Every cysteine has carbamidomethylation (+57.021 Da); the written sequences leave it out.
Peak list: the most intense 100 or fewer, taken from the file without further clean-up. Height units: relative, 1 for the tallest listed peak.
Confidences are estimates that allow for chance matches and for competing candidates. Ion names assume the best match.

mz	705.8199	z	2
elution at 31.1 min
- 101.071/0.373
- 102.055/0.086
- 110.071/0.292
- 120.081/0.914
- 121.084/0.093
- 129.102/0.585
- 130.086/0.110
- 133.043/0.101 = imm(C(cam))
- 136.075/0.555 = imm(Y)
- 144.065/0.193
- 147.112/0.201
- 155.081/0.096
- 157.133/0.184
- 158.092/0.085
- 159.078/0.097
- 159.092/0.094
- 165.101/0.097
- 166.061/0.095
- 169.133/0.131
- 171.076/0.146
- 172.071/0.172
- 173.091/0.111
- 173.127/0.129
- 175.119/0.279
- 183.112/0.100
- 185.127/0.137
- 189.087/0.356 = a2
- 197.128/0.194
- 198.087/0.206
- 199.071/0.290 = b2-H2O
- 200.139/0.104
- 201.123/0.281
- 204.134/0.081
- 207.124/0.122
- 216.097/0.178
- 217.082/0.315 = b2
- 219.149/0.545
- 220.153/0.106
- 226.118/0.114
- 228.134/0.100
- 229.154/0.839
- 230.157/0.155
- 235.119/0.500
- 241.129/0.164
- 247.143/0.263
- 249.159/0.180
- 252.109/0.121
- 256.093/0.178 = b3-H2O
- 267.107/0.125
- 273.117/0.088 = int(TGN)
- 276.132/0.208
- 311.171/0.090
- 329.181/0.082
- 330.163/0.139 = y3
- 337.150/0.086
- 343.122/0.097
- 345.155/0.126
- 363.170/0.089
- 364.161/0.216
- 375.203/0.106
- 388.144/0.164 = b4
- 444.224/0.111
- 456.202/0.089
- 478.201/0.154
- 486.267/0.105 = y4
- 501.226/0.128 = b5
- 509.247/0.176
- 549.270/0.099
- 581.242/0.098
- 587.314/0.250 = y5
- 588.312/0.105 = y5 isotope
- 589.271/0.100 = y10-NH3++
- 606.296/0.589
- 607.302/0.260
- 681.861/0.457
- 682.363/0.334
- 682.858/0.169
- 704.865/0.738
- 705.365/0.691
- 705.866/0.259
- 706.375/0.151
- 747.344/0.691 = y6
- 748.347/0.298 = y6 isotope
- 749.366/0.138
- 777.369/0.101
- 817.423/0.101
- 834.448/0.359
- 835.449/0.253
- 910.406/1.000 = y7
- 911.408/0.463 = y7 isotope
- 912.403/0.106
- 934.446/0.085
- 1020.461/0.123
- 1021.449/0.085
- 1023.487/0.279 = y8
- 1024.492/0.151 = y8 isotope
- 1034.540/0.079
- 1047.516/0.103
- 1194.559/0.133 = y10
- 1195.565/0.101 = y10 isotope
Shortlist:
- DTGNLYCTRPVD | secure, 99%
Modified residues: only the fixed ones
Mass error: +0.5 ppm
Explained intensity: 27%
Bonds covered: 7 of 11
From protein: Desmocollin-2 (DSC2, Q02487)
Specificity: one end was not made by the enzyme
Order not fixed by the main ion series: D1-T2, G3-N4, P10-D12

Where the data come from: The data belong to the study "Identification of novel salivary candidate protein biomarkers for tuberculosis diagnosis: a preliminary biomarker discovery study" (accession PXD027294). Organism of origin: Homo sapiens. Sample conditions: material: saliva. Enzyme: trypsin. Instrument: Q Exactive, HCD.